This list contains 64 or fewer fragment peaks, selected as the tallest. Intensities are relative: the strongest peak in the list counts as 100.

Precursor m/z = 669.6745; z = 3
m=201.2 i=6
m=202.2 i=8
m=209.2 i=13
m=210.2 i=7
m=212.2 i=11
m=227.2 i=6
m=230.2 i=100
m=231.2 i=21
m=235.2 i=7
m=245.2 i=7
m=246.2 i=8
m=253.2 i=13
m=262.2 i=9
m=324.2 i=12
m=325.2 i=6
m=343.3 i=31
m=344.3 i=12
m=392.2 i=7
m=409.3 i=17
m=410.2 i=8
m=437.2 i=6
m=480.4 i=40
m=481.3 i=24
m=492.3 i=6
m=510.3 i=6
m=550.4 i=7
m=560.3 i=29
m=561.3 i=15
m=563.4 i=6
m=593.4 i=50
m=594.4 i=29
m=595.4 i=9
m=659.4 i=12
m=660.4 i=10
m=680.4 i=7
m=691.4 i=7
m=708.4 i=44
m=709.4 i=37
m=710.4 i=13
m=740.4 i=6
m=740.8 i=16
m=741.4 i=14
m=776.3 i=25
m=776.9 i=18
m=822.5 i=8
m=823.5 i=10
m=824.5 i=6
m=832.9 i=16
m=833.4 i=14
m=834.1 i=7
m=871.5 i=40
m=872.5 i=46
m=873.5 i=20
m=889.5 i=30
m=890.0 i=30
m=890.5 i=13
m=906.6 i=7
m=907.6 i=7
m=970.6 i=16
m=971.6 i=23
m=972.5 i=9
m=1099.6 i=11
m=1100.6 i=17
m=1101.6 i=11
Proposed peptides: unassigned
Measured neutral mass: 2006.002 Da

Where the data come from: The biological material was derived from Homo sapiens. Conditions of this sample: method: Orbitrap Fusion Lumos, label-free. Proteolysis was carried out with trypsin. Dissociation method: HCD. Fragment tolerance: 0.5 m/z.